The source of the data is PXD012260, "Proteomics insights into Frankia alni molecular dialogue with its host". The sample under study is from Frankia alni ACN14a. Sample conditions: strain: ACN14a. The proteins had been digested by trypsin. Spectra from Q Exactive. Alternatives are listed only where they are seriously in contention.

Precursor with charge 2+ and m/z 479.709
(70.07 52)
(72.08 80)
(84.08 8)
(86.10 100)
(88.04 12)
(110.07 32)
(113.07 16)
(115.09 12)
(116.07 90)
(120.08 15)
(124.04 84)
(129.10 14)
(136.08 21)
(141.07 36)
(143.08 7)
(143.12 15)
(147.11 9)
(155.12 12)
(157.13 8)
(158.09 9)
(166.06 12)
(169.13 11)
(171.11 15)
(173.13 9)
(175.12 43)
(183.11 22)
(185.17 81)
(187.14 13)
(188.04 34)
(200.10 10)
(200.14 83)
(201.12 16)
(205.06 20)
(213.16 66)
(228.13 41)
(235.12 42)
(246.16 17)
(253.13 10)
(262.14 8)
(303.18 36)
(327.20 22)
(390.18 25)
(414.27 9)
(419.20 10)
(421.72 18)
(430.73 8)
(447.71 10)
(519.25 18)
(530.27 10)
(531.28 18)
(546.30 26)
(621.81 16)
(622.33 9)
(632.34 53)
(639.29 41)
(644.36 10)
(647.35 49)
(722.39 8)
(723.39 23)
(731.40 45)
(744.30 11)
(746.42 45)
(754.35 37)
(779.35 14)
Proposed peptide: GM[+15.9949]GYRFDP
P(correct): 85%
Modifications: oxidation on M2
Formula: C42H59N11O13S
Theoretical neutral mass: 957.4015 Da
Cleavages seen: 2 of 7
Source protein: Two-component system response regulator (FRAAL6583, Q0RBI0)
Taxon: Frankia alni
Residues whose order the peaks leave open: G1-M2, G3-D7
Ions assigned: 116.07 (y1 +P); 754.35 (y6); 205.06 (b2 +GM[+15.9949]); 141.07 (b2-CH4SO); 779.35 (b7-CH4SO); 447.71 (parent-CH4SO^2); 70.07 (Imm-P); 88.04 (Imm-D); 120.08 (Imm-F); 136.08 (Imm-Y)
Likely co-fragmented peptide: NLVLTDGAR (2+), giving 175.12 (y1); 228.13 (b2); 246.16 (y2); 303.18 (y3); 327.20 (b3); 519.25 (y5); 632.34 (y6); 731.40 (y7)